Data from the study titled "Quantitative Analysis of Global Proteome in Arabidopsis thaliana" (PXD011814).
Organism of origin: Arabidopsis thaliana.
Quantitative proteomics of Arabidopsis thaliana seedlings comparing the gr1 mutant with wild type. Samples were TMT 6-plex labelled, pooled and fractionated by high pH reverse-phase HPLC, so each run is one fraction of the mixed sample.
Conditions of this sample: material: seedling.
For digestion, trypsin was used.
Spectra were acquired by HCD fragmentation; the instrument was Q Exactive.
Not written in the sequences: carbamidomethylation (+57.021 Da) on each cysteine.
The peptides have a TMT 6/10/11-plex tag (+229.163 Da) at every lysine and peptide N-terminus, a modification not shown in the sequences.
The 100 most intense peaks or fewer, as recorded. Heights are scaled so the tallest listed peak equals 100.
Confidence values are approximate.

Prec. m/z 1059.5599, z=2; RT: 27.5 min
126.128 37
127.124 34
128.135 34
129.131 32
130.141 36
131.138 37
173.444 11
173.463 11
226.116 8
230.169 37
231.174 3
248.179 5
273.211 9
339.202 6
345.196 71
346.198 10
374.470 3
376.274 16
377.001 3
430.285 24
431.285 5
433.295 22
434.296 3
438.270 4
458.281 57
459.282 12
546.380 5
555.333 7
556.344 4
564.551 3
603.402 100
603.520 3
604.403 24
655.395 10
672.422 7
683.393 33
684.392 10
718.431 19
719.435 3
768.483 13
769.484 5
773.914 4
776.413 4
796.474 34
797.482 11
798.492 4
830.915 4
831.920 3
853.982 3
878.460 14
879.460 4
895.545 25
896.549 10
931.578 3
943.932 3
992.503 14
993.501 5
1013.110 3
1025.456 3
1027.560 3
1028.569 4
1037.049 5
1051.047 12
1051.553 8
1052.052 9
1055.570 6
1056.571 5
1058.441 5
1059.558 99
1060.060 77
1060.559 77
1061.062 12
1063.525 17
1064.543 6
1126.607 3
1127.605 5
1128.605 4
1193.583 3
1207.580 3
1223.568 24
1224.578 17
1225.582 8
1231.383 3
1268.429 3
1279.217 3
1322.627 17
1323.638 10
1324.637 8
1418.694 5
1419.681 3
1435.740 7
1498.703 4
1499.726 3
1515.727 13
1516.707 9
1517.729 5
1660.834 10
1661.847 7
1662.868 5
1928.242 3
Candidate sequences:
#1 DLPQIVCANCN(+0.98)GLGK - 99%
Modifications: deamidation on N11 | Formula: C84[13C]8H154N22[15N]2O28S2 | Mass error: +1.8 ppm | Share of listed intensity explained: 89% | Cleavages seen: 14 of 14 | Measured neutral mass: 2117.105 Da
Identified fragments: 126.128 [tag reporter]; 127.124 [tag reporter]; 128.135 [tag reporter]; 129.131 [tag reporter]; 130.141 [tag reporter]; 131.138 [tag reporter]; 226.116 [PQ internal]; 230.169 [whole tag]; 231.174 [whole tag 13C]; 339.202 [LPQ internal]; 345.196 [b1]; 346.198 [b1 13C]; 376.274 [y1]; 430.285 [a2]; 431.285 [a2 13C]; 433.295 [y2]; 434.296 [y2 13C]; 438.270 [PQIV internal]; 458.281 [b2]; 459.282 [b2 13C]; 546.380 [y3]; 555.333 [b3]; 603.402 [y4]; 604.403 [y4 13C]; 655.395 [a4]; 683.393 [b4]; 684.392 [b4 13C]; 718.431 [y5]; 719.435 [y5 13C]; 768.483 [a5]; 769.484 [a5 13C]; 796.474 [b5]; 797.482 [b5 13C]; 798.492 [b5 13C2]; 830.915 [y13 2+]; 878.460 [y6]; 879.460 [y6 13C]; 895.545 [b6]; 896.549 [b6 13C]; 992.503 [y7]; 993.501 [y7 13C]; 1051.047 [precursor-NH3 2+]; 1051.553 [precursor-NH3 2+ 13C]; 1052.052 [precursor-NH3 2+ 13C2]; 1055.570 [b7]; 1056.571 [b7 13C]; 1059.558 [precursor 2+]; 1060.060 [precursor 2+ 13C]; 1060.559 [precursor 2+ 13C2]; 1061.062 [precursor 2+ 13C3]; 1063.525 [y8]; 1126.607 [b8]; 1223.568 [y9]; 1224.578 [y9 13C]; 1225.582 [y9 13C2]; 1322.627 [y10]; 1323.638 [y10 13C]; 1324.637 [y10 13C2]; 1418.694 [y11-NH3]; 1435.740 [y11]; 1498.703 [b11-NH3]; 1515.727 [b11]; 1660.834 [y13]; 1661.847 [y13 13C]